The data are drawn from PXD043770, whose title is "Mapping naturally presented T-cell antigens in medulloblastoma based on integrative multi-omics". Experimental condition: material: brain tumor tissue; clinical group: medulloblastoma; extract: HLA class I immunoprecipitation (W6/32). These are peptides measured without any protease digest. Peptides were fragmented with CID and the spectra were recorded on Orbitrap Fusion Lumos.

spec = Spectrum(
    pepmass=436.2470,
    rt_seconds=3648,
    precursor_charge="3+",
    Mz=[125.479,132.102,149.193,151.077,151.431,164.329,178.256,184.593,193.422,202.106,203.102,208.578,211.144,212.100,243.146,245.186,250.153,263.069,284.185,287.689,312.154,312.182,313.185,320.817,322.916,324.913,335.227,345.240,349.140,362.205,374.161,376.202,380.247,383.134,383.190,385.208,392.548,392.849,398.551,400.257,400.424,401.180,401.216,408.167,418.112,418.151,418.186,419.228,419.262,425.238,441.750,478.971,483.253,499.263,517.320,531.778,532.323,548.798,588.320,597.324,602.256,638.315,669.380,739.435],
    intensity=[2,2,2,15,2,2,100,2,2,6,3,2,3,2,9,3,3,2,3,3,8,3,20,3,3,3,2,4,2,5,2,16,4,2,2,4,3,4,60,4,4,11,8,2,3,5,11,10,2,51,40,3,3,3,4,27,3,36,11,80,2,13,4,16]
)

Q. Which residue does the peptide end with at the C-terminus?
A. L/I, leucine or isoleucine.

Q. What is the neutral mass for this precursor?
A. Taking the proton mass 1.00728 off the m/z and then multiplying by 3 gives 1305.719 Da.

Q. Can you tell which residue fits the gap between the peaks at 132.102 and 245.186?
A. The distance between the peaks is 113.084, which fits the residue mass of leucine or isoleucine (L/I), 113.084.

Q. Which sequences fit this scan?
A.
* LPVDWRGTHLL 0.99

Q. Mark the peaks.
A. y1 132.102, y2 245.186, y7(2+) 441.750, y8(2+) 499.263, y9(2+) 548.798, y10(2+) 597.324, y10(3+) 398.551, b2 211.144, b4 425.238, b9(2+) 531.778, b10(2+) 588.320, int. PVD 312.154, int. VDW 401.180